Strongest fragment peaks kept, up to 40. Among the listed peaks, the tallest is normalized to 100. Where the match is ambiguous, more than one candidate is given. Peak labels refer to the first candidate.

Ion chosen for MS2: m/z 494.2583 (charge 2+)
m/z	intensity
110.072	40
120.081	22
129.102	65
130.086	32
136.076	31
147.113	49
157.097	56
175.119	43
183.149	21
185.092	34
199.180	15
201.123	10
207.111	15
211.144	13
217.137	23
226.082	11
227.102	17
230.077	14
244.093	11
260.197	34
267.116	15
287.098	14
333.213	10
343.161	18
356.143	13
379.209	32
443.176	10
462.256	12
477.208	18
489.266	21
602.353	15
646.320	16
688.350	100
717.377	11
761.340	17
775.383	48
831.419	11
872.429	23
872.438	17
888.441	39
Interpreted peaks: 129.10 -> a2+ | 157.10 -> b2+ | 147.11 -> y1+ | 888.44 -> y8+ | 260.20 -> y2+ | 130.09 -> y1-NH3+ | 489.27 -> y4+ | 343.16 -> NDI internal | 602.35 -> y5+ | 287.10 -> GND internal | 717.38 -> y6+ | 831.42 -> y7+
Candidate peptides:
  VGNDINDLK (near certain)
PTMs: none
Monoisotopic mass: 986.5033 Da
Backbone bonds with an ion: 7 of 8
Protein: RAD50-interacting protein 1 (LOC118264638, A0A9R0CXW1)
Taxon: Spodoptera frugiperda
Neutral mass: 986.502 Da

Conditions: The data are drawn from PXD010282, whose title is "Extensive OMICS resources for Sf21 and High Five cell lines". The study covers Spodoptera frugiperda and Trichoplusia ni. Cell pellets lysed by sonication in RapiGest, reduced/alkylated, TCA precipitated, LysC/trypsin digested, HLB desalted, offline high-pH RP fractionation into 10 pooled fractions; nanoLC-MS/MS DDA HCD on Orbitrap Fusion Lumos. Proteins were cut into peptides with trypsin. The peak lists were processed by MaxQuant, which moves fragments of known charge to their 1+ m/z.